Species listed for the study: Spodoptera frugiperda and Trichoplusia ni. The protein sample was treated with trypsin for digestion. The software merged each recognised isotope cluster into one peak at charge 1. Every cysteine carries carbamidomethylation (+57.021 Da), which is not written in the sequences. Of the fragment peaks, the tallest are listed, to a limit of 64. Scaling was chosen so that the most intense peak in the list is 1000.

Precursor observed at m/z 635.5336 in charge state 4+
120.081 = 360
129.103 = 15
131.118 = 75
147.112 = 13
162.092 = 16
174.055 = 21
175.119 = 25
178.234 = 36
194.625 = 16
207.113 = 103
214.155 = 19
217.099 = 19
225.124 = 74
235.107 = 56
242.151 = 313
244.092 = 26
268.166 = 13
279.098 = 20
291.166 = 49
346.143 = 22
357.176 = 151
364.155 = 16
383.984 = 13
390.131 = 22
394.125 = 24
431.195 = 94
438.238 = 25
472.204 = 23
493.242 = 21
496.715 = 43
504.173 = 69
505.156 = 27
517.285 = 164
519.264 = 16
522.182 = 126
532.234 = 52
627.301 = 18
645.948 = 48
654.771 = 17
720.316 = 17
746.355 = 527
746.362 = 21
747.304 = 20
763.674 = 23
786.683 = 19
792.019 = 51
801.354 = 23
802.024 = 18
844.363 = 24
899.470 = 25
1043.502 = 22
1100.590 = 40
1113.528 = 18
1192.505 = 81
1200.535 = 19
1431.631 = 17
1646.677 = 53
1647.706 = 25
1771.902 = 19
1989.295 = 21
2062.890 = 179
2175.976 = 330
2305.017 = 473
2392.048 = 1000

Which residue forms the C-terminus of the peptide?
Residue: arginine (R).

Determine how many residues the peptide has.
Residue count: 23.

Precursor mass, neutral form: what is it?
Multiplying (m/z − 1.00728) by 4 gives a neutral mass of 2538.105 Da.

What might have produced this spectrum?
FSELQLRGDGEDEAMN[Deamidated]GGDEGRR
Chance of being right: 98%
Alternative assignments: none

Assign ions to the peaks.
175.119: y1 +R, 194.625: y3^2 +GR, 517.285: y4 +E, 746.355: y7 +GGD, 431.195: y8^2 +N[Deamidated], 496.715: y9^2 +M, 532.234: y10^2 +A, 1192.505: y11 +E, 747.304: y14^2 +GED, 2062.890: y19, 2175.976: y20 +L, 2305.017: y21 +E, 2392.048: y22 +S, 235.107: b2 +FS, 364.155: b3 +E, 844.363: y8-17, 217.099: b2-18, 346.143: b3-18, 207.113: a2, 214.155: int(LQ-28), 242.151: int(LQ), 120.081: imm. F

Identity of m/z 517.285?
The ion observed at m/z 517.285 is y4. It represents the last 4 residues (EGRR), charge 1+.

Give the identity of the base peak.
For m/z 2392.048, the assignment is y22: the last 22 residues (SELQLRGDGEDEAMNGGDEGRR), charge 1+.

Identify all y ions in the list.
y1, y3, y4, y7, y8, y9, y10, y11, y14, y19, y20, y21 and y22.

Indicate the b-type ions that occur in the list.
b2 and b3.